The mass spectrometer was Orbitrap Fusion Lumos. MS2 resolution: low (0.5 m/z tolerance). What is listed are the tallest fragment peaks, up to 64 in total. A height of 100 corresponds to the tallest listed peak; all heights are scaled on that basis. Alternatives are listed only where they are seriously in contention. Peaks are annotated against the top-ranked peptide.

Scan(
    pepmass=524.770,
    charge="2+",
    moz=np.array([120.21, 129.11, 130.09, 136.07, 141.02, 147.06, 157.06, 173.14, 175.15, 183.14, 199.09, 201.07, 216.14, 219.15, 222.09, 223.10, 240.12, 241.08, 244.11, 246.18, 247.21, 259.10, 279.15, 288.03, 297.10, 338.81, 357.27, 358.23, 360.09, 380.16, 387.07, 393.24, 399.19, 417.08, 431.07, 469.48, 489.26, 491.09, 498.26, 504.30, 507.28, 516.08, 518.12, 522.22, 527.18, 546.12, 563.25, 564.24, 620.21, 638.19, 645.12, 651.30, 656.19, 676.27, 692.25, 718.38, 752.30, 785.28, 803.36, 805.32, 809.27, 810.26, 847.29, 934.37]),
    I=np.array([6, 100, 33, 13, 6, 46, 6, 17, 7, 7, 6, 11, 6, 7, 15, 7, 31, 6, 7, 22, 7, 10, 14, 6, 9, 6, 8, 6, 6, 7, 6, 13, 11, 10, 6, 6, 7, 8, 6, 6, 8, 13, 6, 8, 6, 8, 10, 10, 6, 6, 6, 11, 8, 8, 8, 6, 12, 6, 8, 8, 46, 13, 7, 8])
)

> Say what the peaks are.
129.11 is y1-H2O, 147.06 is y1, 222.09 is b2-H2O, 240.12 is b2, 246.18 is y2, 279.15 is b3-H2O, 297.10 is b3, 380.16 is b4-H2O, 393.24 is y3, 504.30 is y4-H2O, 522.22 is y4, 527.18 is b5, 638.19 is b6-H2O, 651.30 is y5, 656.19 is b6, 752.30 is y6, 785.28 is b7-H2O, 803.36 is b7, 809.27 is y7, 810.26 is y7 isotope

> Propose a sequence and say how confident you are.
[Gln->pyro-Glu]-QKGTEEFVK 99%

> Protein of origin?
Sodium channel regulatory subunit beta-1 (Scn1b, P97952), residues 61 to 69.

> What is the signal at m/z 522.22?
The m/z 522.22 peak is y4, meaning the last 4 residues (EFVK), charge 1+.

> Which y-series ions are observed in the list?
y1, y2, y3, y4, y5, y6 and y7.